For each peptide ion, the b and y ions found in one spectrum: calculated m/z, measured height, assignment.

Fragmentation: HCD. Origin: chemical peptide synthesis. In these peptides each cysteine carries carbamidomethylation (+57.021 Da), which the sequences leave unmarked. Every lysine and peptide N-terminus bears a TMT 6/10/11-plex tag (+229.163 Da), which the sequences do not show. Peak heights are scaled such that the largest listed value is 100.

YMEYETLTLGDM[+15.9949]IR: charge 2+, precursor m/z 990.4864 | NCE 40
productMz=175.119 | rel=78 | label=y1
productMz=288.203 | rel=29 | label=y2
productMz=393.234 | rel=100 | label=b1
productMz=435.238 | rel=8 | label=y3
productMz=524.274 | rel=48 | label=b2
productMz=653.317 | rel=84 | label=b3
productMz=816.380 | rel=39 | label=b4
productMz=945.423 | rel=48 | label=b5
productMz=1046.470 | rel=38 | label=b6
productMz=1159.554 | rel=12 | label=b7
productMz=1260.602 | rel=8 | label=b8
productMz=1545.734 | rel=4 | label=b11

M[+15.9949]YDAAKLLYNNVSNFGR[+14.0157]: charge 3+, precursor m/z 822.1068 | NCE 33
productMz=189.135 | rel=40 | label=y1
productMz=246.156 | rel=8 | label=y2
productMz=377.206 | rel=25 | label=b1
productMz=393.224 | rel=8 | label=y3
productMz=507.267 | rel=8 | label=y4
productMz=540.269 | rel=4 | label=b2
productMz=577.818 | rel=39 | label=b6(2+)
productMz=594.299 | rel=29 | label=y5
productMz=634.360 | rel=50 | label=b7(2+)
productMz=655.296 | rel=40 | label=b3
productMz=690.902 | rel=59 | label=b8(2+)
productMz=693.368 | rel=11 | label=y6
productMz=772.433 | rel=34 | label=b9(2+)
productMz=807.411 | rel=28 | label=y7
productMz=829.455 | rel=15 | label=b10(2+)
productMz=834.475 | rel=20 | label=y12(2+)
productMz=869.994 | rel=19 | label=y13(2+)
productMz=886.476 | rel=19 | label=b11(2+)
productMz=905.512 | rel=100 | label=y14(2+)
productMz=921.454 | rel=33 | label=y8
productMz=936.010 | rel=12 | label=b12(2+)
productMz=963.026 | rel=13 | label=y15(2+)
productMz=979.526 | rel=4 | label=b13(2+)
productMz=1036.548 | rel=14 | label=b14(2+)
productMz=1044.557 | rel=32 | label=y16(2+)
productMz=1084.517 | rel=41 | label=y9
productMz=1110.082 | rel=5 | label=b15(2+)
productMz=1138.593 | rel=6 | label=b16(2+)
productMz=1197.601 | rel=23 | label=y10
productMz=1310.685 | rel=11 | label=y11

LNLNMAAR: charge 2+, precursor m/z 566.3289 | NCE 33
productMz=175.119 | rel=100 | label=y1
productMz=246.156 | rel=6 | label=y2
productMz=317.193 | rel=8 | label=y3
productMz=343.254 | rel=39 | label=b1
productMz=448.234 | rel=7 | label=y4
productMz=457.297 | rel=23 | label=b2
productMz=562.277 | rel=12 | label=y5
productMz=570.381 | rel=22 | label=b3
productMz=675.361 | rel=12 | label=y6
productMz=684.424 | rel=74 | label=b4
productMz=789.404 | rel=54 | label=y7
productMz=815.465 | rel=38 | label=b5
productMz=886.502 | rel=42 | label=b6
productMz=957.539 | rel=34 | label=b7

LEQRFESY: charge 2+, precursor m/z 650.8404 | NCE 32
productMz=182.081 | rel=40 | label=y1
productMz=269.113 | rel=47 | label=y2
productMz=343.254 | rel=42 | label=b1
productMz=378.732 | rel=55 | label=b4(2+)
productMz=452.266 | rel=10 | label=b5(2+)
productMz=472.297 | rel=100 | label=b2
productMz=516.787 | rel=82 | label=b6(2+)
productMz=560.303 | rel=43 | label=b7(2+)
productMz=600.355 | rel=33 | label=b3
productMz=756.457 | rel=6 | label=b4
productMz=829.384 | rel=84 | label=y6
productMz=958.427 | rel=46 | label=y7

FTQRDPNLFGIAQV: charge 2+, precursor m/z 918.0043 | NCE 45
productMz=118.086 | rel=20 | label=y1
productMz=246.145 | rel=10 | label=y2
productMz=377.239 | rel=100 | label=b1
productMz=478.286 | rel=61 | label=b2
productMz=544.788 | rel=69 | label=b7(2+)
productMz=601.330 | rel=27 | label=b8(2+)
productMz=606.345 | rel=69 | label=b3
productMz=674.864 | rel=16 | label=b9(2+)
productMz=703.375 | rel=24 | label=b10(2+)
productMz=747.440 | rel=12 | label=y7
productMz=762.446 | rel=27 | label=b4
productMz=877.473 | rel=51 | label=b5
productMz=974.526 | rel=8 | label=b6
productMz=1088.569 | rel=20 | label=b7
productMz=1201.653 | rel=6 | label=b8
productMz=1405.743 | rel=10 | label=b10

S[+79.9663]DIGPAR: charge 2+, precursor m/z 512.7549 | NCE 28
productMz=175.119 | rel=86 | label=y1
productMz=343.209 | rel=13 | label=y3
productMz=397.169 | rel=20 | label=b1
productMz=400.230 | rel=44 | label=y4
productMz=512.195 | rel=100 | label=b2
productMz=625.280 | rel=30 | label=b3
productMz=628.341 | rel=17 | label=y6
productMz=682.301 | rel=34 | label=b4
productMz=850.391 | rel=14 | label=b6

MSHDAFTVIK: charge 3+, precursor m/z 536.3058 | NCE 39
productMz=293.154 | rel=19 | label=b3(2+)
productMz=350.668 | rel=100 | label=b4(2+)
productMz=361.211 | rel=3 | label=b1
productMz=376.276 | rel=31 | label=y1
productMz=386.186 | rel=47 | label=b5(2+)
productMz=448.243 | rel=9 | label=b2
productMz=459.721 | rel=5 | label=b6(2+)
productMz=489.360 | rel=41 | label=y2
productMz=510.245 | rel=1 | label=b7(2+)
productMz=585.302 | rel=4 | label=b3
productMz=588.428 | rel=16 | label=y3
productMz=689.476 | rel=15 | label=y4
productMz=700.329 | rel=12 | label=b4
productMz=771.366 | rel=5 | label=b5
productMz=836.544 | rel=4 | label=y5
productMz=907.581 | rel=1 | label=y6
productMz=918.434 | rel=1 | label=b6